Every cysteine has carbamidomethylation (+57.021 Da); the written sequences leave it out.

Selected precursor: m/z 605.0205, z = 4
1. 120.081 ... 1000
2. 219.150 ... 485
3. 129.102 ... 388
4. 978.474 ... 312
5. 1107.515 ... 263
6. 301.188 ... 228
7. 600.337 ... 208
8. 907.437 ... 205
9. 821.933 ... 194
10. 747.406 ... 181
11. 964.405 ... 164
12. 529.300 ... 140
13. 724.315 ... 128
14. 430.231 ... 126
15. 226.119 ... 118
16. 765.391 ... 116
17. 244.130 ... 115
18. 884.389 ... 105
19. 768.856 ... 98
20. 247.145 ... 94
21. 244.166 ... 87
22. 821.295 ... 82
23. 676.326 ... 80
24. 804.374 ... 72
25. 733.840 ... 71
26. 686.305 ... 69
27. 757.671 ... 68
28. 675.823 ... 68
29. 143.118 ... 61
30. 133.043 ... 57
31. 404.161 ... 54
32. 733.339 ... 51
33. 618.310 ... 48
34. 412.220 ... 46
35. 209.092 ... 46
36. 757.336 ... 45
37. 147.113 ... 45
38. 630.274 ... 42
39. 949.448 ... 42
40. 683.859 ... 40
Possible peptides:
1) FVDKCCAADDKEACFAVEGPK: 0.99
Modified residues: only the fixed ones
Matched intensity: 86%
Precursor neutral mass: 2416.053 Da
Order taken from the database: D3-K4
Peak annotations:
* 147.113 = y1
* 244.166 = y2
* 301.188 = y3
* 430.231 = y4
* 529.300 = y5
* 600.337 = y6
* 747.406 = y7
* 907.437 = y8
* 978.474 = y9
* 1107.515 = y10
* 618.310 = y11²⁺
* 675.823 = y12²⁺
* 733.339 = y13²⁺
* 768.856 = y14²⁺
* 804.374 = y15²⁺
* 884.389 = y16²⁺
* 964.405 = y17²⁺
* 724.315 = y19³⁺
* 757.336 = y20³⁺
* 247.145 = b2
* 129.102 = y1-H2O
* 412.220 = y4-H2O
* 219.150 = a2
* 244.130 = int(DK)
* 404.161 = int(DKC)
* 120.081 = immonium F
* 133.043 = immonium C(cam)
* 676.326 = y12²⁺ isotope
* 733.840 = y13²⁺ isotope
* 757.671 = y20³⁺ isotope

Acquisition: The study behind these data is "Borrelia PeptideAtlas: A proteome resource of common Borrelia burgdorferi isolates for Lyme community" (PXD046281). This sample is of Borreliella burgdorferi origin. Recorded for this sample: run type: fraction series; strain: B31-5A4; extract: total proteome, high pH reversed-phase fractionation; fraction: fraction 10.